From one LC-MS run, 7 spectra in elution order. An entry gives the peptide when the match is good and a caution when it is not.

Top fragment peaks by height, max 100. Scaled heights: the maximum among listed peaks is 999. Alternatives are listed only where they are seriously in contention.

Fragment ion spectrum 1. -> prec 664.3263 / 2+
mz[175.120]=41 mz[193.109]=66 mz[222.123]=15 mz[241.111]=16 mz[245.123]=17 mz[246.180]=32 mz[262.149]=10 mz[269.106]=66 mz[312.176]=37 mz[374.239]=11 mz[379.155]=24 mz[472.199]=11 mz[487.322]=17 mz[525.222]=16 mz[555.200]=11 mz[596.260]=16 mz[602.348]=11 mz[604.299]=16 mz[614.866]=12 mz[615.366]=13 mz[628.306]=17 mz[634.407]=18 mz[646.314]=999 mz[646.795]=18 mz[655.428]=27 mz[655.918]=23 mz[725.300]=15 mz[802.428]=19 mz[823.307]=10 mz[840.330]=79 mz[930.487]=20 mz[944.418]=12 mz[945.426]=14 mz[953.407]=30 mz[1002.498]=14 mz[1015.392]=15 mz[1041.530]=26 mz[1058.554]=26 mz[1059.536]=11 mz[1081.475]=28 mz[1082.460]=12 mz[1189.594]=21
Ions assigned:
241.111: a2
246.180: y2
269.106: b2
374.239: y3
379.155: b3-H2O
487.322: y4
525.222: b4
596.260: b5
602.348: y5
725.300: b6
802.428: y7
823.307: b7-NH3
840.330: b7
930.487: y8
953.407: b8
1041.530: y9-NH3
1058.554: y9
1081.475: b9
1189.594: y10
Suggested sequence: HMQQAEDLQVK as its M+1 isotope
Est. probability: 99%
Alternatives: n/a
Share of listed intensity explained: 25%
Bonds covered: 9 of 10

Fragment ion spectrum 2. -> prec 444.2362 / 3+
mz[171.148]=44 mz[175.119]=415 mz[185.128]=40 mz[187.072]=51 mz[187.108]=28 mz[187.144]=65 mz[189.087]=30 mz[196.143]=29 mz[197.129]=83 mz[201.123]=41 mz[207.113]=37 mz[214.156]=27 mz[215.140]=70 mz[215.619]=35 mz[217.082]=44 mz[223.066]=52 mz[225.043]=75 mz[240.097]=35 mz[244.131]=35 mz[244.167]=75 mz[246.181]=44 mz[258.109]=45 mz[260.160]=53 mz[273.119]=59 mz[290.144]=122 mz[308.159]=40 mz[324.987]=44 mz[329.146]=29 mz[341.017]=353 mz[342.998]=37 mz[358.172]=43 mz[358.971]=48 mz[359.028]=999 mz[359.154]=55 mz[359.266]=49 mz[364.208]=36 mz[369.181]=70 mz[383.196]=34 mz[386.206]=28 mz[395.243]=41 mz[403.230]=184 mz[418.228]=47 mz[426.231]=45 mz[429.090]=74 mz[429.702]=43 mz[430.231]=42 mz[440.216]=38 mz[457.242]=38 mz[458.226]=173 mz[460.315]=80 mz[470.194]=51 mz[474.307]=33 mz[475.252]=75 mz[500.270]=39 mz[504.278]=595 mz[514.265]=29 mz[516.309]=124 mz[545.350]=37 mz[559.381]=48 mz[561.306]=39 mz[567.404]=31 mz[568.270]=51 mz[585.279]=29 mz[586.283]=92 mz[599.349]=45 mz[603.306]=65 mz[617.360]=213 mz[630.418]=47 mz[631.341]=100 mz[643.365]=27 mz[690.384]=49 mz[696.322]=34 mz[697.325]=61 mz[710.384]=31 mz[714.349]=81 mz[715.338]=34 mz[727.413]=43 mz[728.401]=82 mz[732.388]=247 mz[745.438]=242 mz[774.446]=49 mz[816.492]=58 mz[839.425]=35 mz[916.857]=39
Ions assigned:
175.119: y1
244.131: b2
273.119: y2-NH3
290.144: y2
359.154: b3
364.208: y6-H2O²⁺
386.206: y3-NH3
403.230: y3
430.231: a4
440.216: b4-H2O
458.226: b4
504.278: y4
568.270: b5-H2O
586.283: b5
599.349: y5-H2O
617.360: y5
696.322: b6-H2O
697.325: b6-NH3
714.349: b6
727.413: y6-H2O
728.401: y6-NH3
Suggested sequence: KN[+0.9840]DVQQLTLDR
Est. probability: 95%
Alternatives: n/a
Error: -1.6 ppm
Share of listed intensity explained: 35%
Bonds covered: 9 of 10

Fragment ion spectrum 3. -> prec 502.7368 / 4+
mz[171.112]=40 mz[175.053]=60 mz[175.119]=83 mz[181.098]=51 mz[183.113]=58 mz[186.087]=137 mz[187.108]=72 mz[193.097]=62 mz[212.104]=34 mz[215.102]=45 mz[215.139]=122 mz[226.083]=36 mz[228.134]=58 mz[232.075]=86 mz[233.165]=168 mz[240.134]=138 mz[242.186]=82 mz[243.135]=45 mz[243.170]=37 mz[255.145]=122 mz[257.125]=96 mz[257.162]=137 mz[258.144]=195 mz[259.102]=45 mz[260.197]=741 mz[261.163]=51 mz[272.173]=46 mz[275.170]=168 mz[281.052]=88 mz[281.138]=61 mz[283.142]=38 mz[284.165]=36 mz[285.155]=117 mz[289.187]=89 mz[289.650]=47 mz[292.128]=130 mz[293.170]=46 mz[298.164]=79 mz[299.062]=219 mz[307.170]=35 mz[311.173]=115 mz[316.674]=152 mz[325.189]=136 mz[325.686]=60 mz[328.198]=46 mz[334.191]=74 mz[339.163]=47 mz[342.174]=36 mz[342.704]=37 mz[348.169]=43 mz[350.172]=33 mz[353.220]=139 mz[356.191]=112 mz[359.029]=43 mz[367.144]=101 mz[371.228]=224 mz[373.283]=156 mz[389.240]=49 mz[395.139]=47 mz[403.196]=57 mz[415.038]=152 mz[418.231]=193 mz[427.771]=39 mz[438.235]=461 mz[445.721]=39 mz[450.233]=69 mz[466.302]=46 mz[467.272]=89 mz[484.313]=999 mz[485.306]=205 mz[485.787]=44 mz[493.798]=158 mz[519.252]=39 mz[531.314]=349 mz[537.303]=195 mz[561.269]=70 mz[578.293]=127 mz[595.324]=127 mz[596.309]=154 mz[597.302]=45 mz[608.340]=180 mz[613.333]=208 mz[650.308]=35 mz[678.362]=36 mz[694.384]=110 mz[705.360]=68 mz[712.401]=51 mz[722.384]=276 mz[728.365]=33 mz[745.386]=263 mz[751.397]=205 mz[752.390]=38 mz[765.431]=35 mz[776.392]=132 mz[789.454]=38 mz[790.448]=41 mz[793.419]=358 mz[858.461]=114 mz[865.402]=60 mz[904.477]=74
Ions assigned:
175.119: y1
187.108: a2
215.102: b2
255.145: y2-NH3
272.173: y2
650.308: b5
865.402: y8
Suggested sequence: VDC[+57.0215]FKYNSKGSAFAC[+57.0215]PR as its M+1 isotope
Est. probability: 30%
Alternatives: n/a

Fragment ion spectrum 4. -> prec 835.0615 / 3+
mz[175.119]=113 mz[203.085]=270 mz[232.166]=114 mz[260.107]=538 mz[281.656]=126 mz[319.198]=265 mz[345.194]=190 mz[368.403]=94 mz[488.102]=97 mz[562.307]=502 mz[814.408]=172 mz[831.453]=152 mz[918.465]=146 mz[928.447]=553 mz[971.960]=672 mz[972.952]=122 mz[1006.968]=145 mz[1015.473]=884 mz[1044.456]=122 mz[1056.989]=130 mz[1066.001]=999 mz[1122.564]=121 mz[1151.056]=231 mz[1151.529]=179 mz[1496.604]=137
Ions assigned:
175.119: y1
203.085: b2
260.107: b3
281.656: y5²⁺
562.307: y5
814.408: y16²⁺
928.447: y19²⁺
971.960: y20²⁺
1006.968: y21-NH3²⁺
1015.473: y21²⁺
1056.989: y22-H2O²⁺
1066.001: y22²⁺
1151.056: y24²⁺
Suggested sequence: MAGLTSSGGNSSVTVTTTSSN[+0.9840]SSGRR
Est. probability: 85%
Alternatives: n/a
Error: +0.4 ppm
Share of listed intensity explained: 75%
Bonds covered: 9 of 25

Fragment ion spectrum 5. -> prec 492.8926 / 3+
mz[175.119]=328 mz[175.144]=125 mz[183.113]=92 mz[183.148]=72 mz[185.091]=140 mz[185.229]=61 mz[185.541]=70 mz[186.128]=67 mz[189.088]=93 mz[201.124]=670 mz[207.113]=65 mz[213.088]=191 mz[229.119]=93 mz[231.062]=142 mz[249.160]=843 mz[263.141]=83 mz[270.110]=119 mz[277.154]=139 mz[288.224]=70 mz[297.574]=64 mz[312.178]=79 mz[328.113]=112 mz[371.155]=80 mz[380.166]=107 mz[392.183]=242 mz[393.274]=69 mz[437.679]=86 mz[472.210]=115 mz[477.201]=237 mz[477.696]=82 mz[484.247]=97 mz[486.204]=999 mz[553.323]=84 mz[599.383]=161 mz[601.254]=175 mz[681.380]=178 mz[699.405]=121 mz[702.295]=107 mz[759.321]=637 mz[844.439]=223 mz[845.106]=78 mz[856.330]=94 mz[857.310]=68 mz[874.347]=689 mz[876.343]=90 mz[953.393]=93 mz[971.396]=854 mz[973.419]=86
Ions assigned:
175.119: y1
185.091: internal PD-CO
201.124: internal LD-CO
213.088: internal PD
229.119: internal LD
249.160: a2
270.110: internal PDG
277.154: b2
312.178: y2
371.155: y6-H2O²⁺
380.166: y6²⁺
392.183: b3
437.679: y7²⁺
472.210: y3
477.201: y8-H2O²⁺
477.696: y8-NH3²⁺
486.204: y8²⁺
601.254: y4
702.295: y5
759.321: y6
856.330: y7-H2O
857.310: y7-NH3
874.347: y7
953.393: y8-H2O
971.396: y8
Suggested sequence: YLDIPDGTEC[+57.0215]HR as its M+1 isotope
Est. probability: 99%
Alternatives: n/a
Share of listed intensity explained: 76%
Bonds covered: 10 of 11

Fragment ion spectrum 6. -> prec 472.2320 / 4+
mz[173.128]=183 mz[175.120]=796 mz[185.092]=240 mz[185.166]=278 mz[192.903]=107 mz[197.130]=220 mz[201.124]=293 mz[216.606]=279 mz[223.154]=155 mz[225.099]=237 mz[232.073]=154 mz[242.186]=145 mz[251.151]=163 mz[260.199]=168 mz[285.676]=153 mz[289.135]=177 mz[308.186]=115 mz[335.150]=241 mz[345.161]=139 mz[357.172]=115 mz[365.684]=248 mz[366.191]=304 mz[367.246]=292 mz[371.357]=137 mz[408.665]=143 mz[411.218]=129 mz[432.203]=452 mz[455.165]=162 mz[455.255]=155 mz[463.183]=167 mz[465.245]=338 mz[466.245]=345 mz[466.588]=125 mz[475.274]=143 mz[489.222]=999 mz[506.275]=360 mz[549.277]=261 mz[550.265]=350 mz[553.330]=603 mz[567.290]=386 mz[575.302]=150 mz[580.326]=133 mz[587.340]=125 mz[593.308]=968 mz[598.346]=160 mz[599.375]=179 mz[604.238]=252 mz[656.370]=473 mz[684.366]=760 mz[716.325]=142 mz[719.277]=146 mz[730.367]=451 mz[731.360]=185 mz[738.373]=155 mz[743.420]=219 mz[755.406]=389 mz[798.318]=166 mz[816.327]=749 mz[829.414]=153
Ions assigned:
175.120: y1
216.606: y3²⁺
335.150: y2
345.161: internal C[+57.0215]AL
408.665: y7²⁺
432.203: y3
489.222: y4
580.326: b5-H2O
598.346: b5
719.277: y6
798.318: y7-H2O
816.327: y7
829.414: b7
Suggested sequence: LLHSFC[+57.0215]ALKPDN[+0.9840]GPC[+57.0215]R
Est. probability: 55%
Alternatives: n/a

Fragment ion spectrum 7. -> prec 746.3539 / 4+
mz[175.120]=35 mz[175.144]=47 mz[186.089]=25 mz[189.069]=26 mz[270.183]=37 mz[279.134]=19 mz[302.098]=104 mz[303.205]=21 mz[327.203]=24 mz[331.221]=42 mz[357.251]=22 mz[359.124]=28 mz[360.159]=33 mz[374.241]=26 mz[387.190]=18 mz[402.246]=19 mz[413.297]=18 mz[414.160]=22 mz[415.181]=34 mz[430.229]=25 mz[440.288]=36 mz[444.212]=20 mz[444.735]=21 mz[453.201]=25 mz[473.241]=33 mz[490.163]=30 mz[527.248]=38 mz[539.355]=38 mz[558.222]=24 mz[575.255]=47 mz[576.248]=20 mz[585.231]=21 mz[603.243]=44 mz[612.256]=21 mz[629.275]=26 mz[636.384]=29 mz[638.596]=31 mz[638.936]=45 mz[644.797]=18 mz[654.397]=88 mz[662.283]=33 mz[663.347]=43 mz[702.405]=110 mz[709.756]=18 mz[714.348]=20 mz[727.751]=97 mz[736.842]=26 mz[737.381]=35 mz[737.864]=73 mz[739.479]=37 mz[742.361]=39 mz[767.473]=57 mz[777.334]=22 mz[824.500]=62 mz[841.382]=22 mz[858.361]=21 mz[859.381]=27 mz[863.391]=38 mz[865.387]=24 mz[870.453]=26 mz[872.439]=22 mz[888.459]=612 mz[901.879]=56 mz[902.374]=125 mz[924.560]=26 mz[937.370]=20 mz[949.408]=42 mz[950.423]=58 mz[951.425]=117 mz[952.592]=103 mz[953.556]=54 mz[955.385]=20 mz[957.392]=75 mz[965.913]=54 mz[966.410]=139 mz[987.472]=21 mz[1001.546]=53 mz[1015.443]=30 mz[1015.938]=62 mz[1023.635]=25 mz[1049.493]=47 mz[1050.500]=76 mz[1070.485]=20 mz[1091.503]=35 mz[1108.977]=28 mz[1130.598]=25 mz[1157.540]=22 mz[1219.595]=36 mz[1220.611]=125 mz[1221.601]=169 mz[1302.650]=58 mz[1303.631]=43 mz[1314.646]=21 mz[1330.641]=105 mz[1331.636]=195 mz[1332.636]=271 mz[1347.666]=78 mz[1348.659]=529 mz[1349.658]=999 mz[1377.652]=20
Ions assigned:
175.120: y1
331.221: y2
585.231: y9-NH3²⁺
636.384: b6-H2O
654.397: b6
662.283: y10²⁺
767.473: b7
777.334: y12²⁺
824.500: b8
863.391: y7
902.374: y14²⁺
957.392: y15-H2O²⁺
966.410: y15²⁺
1015.938: y16²⁺
Suggested sequence: IRPISSIGQVQSYTEHYC[+57.0215]N[+0.9840]NSTDRR
Est. probability: 40%
Alternatives: IRPISSIGQVQSYTEHYC[+57.0215]NN[+0.9840]STDRR (prob. 40%)
Same sequence; the site is what is uncertain.

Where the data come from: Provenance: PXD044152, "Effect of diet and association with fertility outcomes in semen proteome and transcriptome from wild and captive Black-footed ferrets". Species of origin: Mustela nigripes. Conditions of this sample: material: semen (pooled by diet group); method: C18 nanoLC 60 min, Orbitrap Exploris 480, data-dependent acquisition. Peptides were produced with trypsin as the protease.